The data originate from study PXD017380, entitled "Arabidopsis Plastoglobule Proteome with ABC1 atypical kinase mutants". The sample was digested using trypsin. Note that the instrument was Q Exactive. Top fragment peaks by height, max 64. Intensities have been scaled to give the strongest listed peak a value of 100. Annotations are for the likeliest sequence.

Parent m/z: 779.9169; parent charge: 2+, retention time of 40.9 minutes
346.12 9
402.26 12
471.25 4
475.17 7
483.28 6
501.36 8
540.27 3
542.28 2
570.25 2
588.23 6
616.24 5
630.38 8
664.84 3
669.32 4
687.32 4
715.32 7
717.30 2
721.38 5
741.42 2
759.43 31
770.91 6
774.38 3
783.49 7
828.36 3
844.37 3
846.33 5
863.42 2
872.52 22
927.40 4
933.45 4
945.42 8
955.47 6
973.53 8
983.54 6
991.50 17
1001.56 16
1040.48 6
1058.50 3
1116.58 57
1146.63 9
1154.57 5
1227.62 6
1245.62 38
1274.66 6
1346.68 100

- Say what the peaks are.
  - internal-IEEV, 471.25
- internal-TEDE, 475.17
- b_5-H2O, 540.27
- y_6, 630.38
- y_12-H2O(2+), 664.84
- b_6-H2O, 669.32
- b_6, 687.32
- y_13-H2O(2+), 721.38
- y_7-H2O, 741.42
- y_7, 759.43
- parent-H2O(2+), 770.91
- y_8, 872.52
- y_9, 1001.56
- b_9-H2O, 1040.48
- b_9, 1058.50
- y_10, 1116.58
- y_11-H2O, 1227.62
- y_11, 1245.62
- y_12, 1346.68

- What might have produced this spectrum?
  1. VLTEDEIEEVIAAK - high, 99%

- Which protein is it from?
  Lycopene beta/epsilon cyclase protein (LCYB, Q0WVA1), residues 166 to 179; the same sequence is also encoded elsewhere (other genes: 5).

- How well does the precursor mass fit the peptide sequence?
  Theoretical m/z = 779.9142, thus error = +3.5 ppm.

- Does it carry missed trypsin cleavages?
  Missed cleavages: none.

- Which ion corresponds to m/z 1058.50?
  Identity of m/z 1058.50: b_9 - the first 9 residues (VLTEDEIEE), charge 1+.